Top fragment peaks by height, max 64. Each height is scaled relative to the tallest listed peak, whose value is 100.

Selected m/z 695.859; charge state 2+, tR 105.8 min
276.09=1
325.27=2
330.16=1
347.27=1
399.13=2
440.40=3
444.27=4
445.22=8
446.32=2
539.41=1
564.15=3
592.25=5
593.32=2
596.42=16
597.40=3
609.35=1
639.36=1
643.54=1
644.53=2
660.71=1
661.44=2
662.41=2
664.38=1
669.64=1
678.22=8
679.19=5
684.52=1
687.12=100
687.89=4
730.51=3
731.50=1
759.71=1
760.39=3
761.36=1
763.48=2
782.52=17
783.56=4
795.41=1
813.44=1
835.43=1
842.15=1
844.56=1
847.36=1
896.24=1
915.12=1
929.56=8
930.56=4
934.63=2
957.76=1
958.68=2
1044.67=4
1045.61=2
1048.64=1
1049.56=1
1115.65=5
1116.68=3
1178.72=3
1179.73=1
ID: QFADFSVGVDGLK(+8.01)
Conf.: confident, 99%
Mods: a heavy SILAC label on K13 | Theoretical neutral mass: 1389.7020 Da | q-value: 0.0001 | Residues the ladder does not order: Q1-F2, S6-V7, G8-V9, G11-K13
Assignments:
325.27: y3
440.40: y4
596.42: y6
782.52: y8
929.56: y9
1044.67: y10
1115.65: y11
444.27: b4-H2O
445.22: b4-NH3
592.25: b5-NH3
678.22: b6-H2O
687.12: precursor-H2O++
446.32: b4-NH3 isotope
593.32: b5-NH3 isotope
597.40: y6 isotope
783.56: y8 isotope
930.56: y9 isotope
1045.61: y10 isotope
1116.68: y11 isotope

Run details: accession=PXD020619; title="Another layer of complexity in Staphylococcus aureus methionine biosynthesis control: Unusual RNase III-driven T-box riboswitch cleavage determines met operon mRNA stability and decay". The biological material was derived from Staphylococcus aureus subsp. aureus str. Newman. enzyme=trypsin. Fragmentation method: CID. Low-resolution MS/MS; allow 0.5 m/z on fragment masses.